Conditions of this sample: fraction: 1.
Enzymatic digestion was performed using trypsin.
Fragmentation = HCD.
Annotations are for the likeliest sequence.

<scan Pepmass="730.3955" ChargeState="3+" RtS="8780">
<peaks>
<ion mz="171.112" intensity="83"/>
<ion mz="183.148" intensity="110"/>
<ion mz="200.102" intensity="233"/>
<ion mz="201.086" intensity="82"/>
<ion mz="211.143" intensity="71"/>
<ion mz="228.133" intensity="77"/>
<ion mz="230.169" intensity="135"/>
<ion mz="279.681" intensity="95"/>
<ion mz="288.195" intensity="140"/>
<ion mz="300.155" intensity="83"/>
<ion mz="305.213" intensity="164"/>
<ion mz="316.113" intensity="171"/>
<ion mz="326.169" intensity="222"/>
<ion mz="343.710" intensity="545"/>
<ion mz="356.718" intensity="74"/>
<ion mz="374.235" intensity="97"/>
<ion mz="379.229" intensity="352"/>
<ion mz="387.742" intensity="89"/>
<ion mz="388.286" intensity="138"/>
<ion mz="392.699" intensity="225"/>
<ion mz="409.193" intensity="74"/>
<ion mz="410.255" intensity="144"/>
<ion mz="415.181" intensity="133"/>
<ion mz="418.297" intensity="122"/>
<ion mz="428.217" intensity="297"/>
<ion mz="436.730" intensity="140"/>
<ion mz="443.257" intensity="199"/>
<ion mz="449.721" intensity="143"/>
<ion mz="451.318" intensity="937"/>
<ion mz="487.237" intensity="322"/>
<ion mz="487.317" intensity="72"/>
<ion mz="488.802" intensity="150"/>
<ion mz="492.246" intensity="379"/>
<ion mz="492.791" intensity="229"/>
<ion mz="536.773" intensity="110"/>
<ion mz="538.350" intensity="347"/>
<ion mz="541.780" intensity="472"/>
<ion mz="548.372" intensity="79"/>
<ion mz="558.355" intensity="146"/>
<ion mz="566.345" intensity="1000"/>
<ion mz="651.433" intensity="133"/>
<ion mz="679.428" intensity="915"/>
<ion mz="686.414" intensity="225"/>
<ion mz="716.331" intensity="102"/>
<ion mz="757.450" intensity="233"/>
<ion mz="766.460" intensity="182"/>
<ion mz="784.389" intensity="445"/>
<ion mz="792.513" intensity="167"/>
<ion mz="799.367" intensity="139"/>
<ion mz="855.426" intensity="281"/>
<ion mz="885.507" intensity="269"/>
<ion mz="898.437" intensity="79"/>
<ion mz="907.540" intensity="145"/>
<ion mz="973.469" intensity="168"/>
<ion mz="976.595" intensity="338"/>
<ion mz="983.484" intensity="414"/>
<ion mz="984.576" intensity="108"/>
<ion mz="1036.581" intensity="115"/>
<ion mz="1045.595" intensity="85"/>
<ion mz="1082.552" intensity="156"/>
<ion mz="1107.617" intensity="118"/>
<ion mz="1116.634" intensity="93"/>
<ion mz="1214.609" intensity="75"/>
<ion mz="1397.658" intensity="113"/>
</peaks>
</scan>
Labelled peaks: internal VA = 171.112; internal AQ = 200.102; internal AE = 201.086; internal QV = 228.133; internal VAE = 300.155; intact tag = 305.213; internal AED = 316.113; internal VAED = 415.181; b1 = 418.297; y1 = 451.318; b2-H3PO4 = 487.317; b3-H3PO4 = 558.355; y2 = 566.345; y3 = 679.428; b4-H3PO4 = 686.414; b5-H3PO4 = 757.450; b4 = 784.389; y4 = 792.513; b5 = 855.426; b6-H3PO4 = 885.507; y5 = 907.540; b6 = 983.484; b7-H3PO4 = 984.576; y6 = 1036.581; b7 = 1082.552; y7 = 1107.617; b10 = 1397.658
First choice: [+304.2071]-LS[+79.9663]AQAQVAEDILDK[+304.2071]
Conf.: 98%
Precursor error: +0.4 ppm; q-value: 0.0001; Observed mass: 2188.165 Da; Residues whose order the peaks leave open: S2-Q4